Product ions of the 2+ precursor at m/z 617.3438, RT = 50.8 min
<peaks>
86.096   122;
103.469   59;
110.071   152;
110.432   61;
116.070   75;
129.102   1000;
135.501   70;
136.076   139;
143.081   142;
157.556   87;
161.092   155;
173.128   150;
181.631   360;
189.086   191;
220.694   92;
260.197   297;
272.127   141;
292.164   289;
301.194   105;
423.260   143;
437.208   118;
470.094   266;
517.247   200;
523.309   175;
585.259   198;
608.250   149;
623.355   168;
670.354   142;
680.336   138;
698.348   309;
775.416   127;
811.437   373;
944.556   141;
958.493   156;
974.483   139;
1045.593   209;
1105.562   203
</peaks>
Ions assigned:
mz,ion
260.197,y2 +KL
423.260,y3 +Y
944.556,y8
1045.593,y9 +T
523.309,y9(2+)
189.086,b2 +ST
585.259,b6
698.348,b7 +L
811.437,b8 +I
974.483,b9 +Y
272.127,b3-H2O
680.336,b7-H2O
161.092,a2
670.354,a7
292.164,internal-YK
86.096,imm(L/I)
110.071,imm(H)
136.076,imm(Y)
Peptide matches:
  STTTGHLIYKL (secure)
Formula: C56H92N14O17 | Precursor mass error: -2.8 ppm | Share of listed intensity explained: 49% | Backbone bonds with an ion: 6 of 10 | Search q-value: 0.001 | Precursor neutral mass: 1232.673 Da | Peptide ends: one end was not made by the enzyme

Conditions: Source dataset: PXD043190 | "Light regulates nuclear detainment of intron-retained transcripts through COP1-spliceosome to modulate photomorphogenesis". The sample derives from Arabidopsis thaliana. The sample: genotype: DCS1 overexpression (YFP tag); treatment: immunoprecipitation bait DCS1 (YFP tag). The enzyme used for digestion was trypsin. Recorded with HCD fragmentation (instrument: Orbitrap Fusion).